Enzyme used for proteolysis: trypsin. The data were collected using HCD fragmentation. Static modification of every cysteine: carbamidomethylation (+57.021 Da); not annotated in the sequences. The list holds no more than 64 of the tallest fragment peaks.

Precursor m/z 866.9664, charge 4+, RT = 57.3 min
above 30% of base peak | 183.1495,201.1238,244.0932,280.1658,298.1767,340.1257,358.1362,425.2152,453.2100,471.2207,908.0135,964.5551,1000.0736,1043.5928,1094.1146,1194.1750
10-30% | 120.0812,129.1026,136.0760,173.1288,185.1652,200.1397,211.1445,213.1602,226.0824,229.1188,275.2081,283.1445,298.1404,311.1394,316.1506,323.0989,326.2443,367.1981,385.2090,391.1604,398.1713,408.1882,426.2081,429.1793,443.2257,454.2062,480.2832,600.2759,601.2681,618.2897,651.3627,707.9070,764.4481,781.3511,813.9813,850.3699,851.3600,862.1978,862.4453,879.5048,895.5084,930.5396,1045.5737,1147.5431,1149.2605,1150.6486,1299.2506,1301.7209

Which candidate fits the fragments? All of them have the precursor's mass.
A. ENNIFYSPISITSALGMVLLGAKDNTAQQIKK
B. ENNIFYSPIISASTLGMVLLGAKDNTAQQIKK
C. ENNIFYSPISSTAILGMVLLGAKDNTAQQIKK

ENNIFYSPISITSALGMVLLGAKDNTAQQIKK, choice A. b and y ions matched: 23 for A, 20 for B and 20 for C.

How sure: 99%
Fragment matches: 120.0812 (immonium F), 129.1026 (y1-18), 136.0760 (immonium Y), 173.1288 (internal IS-28), 183.1495 (internal PI-28), 185.1652 (internal VL-28), 200.1397 (internal AK), 201.1238 (internal IS), 211.1445 (internal PI), 213.1602 (internal VL), 226.0824 (b2-18), 244.0932 (b2), 275.2081 (y2), 280.1658 (internal SPI-18), 283.1445 (internal FY-28), 298.1767 (internal SPI), 311.1394 (internal FY), 326.2443 (internal VLL), 340.1257 (b3-18), 358.1362 (b3), 385.2090 (internal SPIS), 398.1713 (internal FYS), 443.2257 (a4), 453.2100 (b4-18), 471.2207 (b4), 600.2759 (b5-18), 601.2681 (b5-17), 618.2897 (b5), 651.3627 (y12^2), 707.9070 (y13^2), 764.4481 (y14^2), 781.3511 (b6), 813.9813 (y15^2), 850.3699 (b7-18), 851.3600 (b7-17), 879.5048 (y16^2), 895.5084 (y26^3), 908.0135 (y17^2), 930.5396 (y8), 964.5551 (y18^2), 1000.0736 (y19^2), 1043.5928 (y20^2), 1045.5737 (y9), 1094.1146 (y21^2), 1147.5431 (b10-18), 1150.6486 (y22^2), 1194.1750 (y23^2), 1299.2506 (y25^2), 1301.7209 (y12)